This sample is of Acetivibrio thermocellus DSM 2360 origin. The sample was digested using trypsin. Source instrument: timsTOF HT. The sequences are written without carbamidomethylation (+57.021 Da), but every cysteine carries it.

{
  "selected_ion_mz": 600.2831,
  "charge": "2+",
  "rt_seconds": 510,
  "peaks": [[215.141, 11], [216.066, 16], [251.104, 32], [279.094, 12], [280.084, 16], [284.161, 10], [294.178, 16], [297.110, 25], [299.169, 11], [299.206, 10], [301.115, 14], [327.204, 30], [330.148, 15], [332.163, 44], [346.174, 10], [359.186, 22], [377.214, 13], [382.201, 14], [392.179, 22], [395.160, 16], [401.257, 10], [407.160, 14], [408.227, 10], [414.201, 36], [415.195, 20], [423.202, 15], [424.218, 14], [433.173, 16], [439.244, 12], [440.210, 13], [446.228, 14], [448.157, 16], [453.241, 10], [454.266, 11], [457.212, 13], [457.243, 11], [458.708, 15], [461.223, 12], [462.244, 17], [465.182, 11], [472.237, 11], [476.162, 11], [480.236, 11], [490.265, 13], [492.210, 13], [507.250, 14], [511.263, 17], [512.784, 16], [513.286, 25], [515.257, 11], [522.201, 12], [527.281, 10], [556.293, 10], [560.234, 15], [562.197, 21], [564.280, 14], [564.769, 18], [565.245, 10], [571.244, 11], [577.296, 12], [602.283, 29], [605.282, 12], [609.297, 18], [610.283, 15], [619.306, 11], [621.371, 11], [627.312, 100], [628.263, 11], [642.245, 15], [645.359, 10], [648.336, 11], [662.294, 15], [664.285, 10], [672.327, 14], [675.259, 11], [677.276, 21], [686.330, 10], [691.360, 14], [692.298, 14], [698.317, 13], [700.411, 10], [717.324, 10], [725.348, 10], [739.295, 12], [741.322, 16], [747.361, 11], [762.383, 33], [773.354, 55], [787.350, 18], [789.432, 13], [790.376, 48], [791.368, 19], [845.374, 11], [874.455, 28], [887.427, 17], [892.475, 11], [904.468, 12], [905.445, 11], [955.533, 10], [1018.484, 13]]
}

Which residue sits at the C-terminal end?
Tyrosine (Y).

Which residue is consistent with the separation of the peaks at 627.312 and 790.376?
Between the peaks lies a gap of 163.064, matching tyrosine (Y), for which the residue mass is 163.063.

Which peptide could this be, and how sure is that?
- NVIGQDYLDY | high, 98%

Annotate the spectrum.
297.110 is y2; 299.206 is a3; 301.115 is int GQD; 327.204 is b3; 392.179 is y3-H2O; 407.160 is int QDY; 414.201 is int IGQD; 609.297 is b6-H2O; 610.283 is b6-NH3; 627.312 is b6; 762.383 is a7; 773.354 is b7-NH3; 790.376 is b7; 1018.484 is b9

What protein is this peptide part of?
Endo-1,4-beta-xylanase Z (xynZ, P10478), residues 661 to 670.

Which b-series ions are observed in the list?
b3, b6, b7 and b9.